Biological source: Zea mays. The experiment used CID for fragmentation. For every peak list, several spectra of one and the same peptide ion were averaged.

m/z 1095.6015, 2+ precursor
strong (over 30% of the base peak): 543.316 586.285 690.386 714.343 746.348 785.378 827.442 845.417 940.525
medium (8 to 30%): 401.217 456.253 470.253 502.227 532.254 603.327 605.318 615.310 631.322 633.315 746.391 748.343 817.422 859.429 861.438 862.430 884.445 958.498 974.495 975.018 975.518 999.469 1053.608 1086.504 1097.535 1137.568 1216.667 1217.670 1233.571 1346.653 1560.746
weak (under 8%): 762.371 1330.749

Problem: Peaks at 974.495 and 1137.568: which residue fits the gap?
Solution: A gap of 163.073 fits tyrosine (Y), residue mass 163.063.

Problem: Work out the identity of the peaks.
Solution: 543.316 y5, 690.386 y6 +F, 827.442 y7 +H, 940.525 y8 +I, 1053.608 y9 +L, 1216.667 y10 +Y, 975.018 y16(2+), 470.253 b4, 633.315 b5 +Y, 746.391 b6 +L, 974.495 b8 +DL, 1137.568 b9 +Y, 615.310 b5-H2O, 605.318 a5, 975.518 y16(2+) 13C, 1217.670 y10 13C

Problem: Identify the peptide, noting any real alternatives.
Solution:
- LQLDYLDLYLIHFPVATR, probability 99%

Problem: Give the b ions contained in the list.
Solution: b4, b5, b6, b8 and b9.

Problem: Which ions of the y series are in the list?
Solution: y5, y6, y7, y8, y9, y10 and y16.

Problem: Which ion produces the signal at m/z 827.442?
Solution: m/z 827.442 is y7: the last 7 residues (HFPVATR), charge 1+.